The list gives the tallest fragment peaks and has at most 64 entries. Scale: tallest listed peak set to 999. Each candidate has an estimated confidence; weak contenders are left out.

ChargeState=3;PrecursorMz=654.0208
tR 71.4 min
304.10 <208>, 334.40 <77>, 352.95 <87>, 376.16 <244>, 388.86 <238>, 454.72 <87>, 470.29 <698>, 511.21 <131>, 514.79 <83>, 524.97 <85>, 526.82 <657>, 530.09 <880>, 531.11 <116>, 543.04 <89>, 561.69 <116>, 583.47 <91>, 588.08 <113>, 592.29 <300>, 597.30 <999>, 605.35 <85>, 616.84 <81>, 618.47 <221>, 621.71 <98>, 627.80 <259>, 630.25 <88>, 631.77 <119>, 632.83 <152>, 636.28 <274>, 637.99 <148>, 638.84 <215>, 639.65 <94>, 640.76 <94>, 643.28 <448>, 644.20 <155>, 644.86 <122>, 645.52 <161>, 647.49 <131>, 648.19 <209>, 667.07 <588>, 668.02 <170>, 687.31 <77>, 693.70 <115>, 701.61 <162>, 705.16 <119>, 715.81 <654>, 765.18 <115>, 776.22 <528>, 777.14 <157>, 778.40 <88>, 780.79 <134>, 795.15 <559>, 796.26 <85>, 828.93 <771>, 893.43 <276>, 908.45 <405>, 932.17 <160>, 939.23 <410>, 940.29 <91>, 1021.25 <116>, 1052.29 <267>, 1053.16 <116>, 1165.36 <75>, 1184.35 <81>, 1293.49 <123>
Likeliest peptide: [TMT6plex]-SFQLAYLLQHPEER
Confidence in the match: very strong, 99%
Modified residues: a TMT 6/10/11-plex tag on the N-terminus
Elemental formula: C87[13C]4H139N22[15N]O25
Calculated monoisotopic mass: 1959.0417 Da
Error: -0.6 ppm
Backbone bonds with an ion: 9 of 13
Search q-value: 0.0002
From protein: SH2 domain-containing protein 5 (Sh2d5, Q8JZW5)
Position in protein: 141-154
Taxon: Mus musculus
Observed mass: 1959.041 Da
Peak labels:
304.10 → y2
530.09 → y4
667.07 → y5
334.40 → y5++
795.15 → y6
908.45 → y7
454.72 → y7++
1021.25 → y8
511.21 → y8++
1184.35 → y9
705.16 → b4
776.22 → b5
939.23 → b6
470.29 → b6++
1052.29 → b7
526.82 → b7++
1165.36 → b8
1293.49 → b9
647.49 → b9++
715.81 → b10++
828.93 → b12++
893.43 → b13++
687.31 → b4-H2O
648.19 → precursor-H2O+++
531.11 → y4 13C
668.02 → y5 13C
777.14 → b5 13C
796.26 → y6 13C
940.29 → b6 13C
1053.16 → b7 13C

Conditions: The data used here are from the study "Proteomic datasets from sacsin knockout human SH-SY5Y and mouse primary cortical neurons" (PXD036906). Taxonomy: Mus musculus. Digestion protease: trypsin. Frag. method: CID. Fragments were measured at unit resolution, so match them within 0.5 m/z.